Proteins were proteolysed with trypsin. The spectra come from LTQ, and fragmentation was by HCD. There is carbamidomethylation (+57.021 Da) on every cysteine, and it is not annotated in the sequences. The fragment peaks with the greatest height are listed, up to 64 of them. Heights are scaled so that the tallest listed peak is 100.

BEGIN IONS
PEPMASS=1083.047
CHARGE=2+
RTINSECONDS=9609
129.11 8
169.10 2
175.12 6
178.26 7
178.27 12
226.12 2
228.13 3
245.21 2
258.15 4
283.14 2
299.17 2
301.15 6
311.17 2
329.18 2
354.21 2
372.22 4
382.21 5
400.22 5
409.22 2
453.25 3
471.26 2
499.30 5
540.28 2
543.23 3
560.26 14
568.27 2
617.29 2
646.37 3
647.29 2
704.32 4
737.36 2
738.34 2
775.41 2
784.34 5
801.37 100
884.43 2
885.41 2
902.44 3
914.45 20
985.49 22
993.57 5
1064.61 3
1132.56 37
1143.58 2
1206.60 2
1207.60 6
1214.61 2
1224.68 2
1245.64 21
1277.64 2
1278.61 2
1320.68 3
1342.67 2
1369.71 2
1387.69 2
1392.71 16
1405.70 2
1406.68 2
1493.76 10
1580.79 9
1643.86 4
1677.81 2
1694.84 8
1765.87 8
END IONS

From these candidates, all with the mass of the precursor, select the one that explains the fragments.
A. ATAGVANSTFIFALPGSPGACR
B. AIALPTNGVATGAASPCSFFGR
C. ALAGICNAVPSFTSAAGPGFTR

(A)
Count of matched b and y ions: 17 for A, 1 for B and 1 for C.

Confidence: high
Matched peaks: 175.12 -> y1 | 226.12 -> b3-H2O | 228.13 -> internal AGV | 283.14 -> b4-H2O | 299.17 -> internal AGVA | 301.15 -> b4 | 329.18 -> internal TAGV | 372.22 -> a5 | 382.21 -> b5-H2O | 400.22 -> b5 | 453.25 -> b6-H2O | 471.26 -> b6 | 543.23 -> y5-NH3 | 560.26 -> y5 | 568.27 -> b7-NH3 | 647.29 -> y6 | 704.32 -> y7 | 784.34 -> y8-NH3 | 801.37 -> y8 | 902.44 -> b10-H2O | 914.45 -> y9 | 985.49 -> y10 | 1132.56 -> y11 | 1245.64 -> y12 | 1392.71 -> y13 | 1493.76 -> y14 | 1580.79 -> y15 | 1677.81 -> y16-NH3 | 1694.84 -> y16 | 1765.87 -> y17
Further peaks fit a co-eluting peptide: VYGLDNVQAGEM(ox)VEFPGGIR (2+, m/z 1084.03): 499.30 -> y5 | 646.37 -> y6 | 775.41 -> y7 | 1278.61 -> y12 | 1406.68 -> y13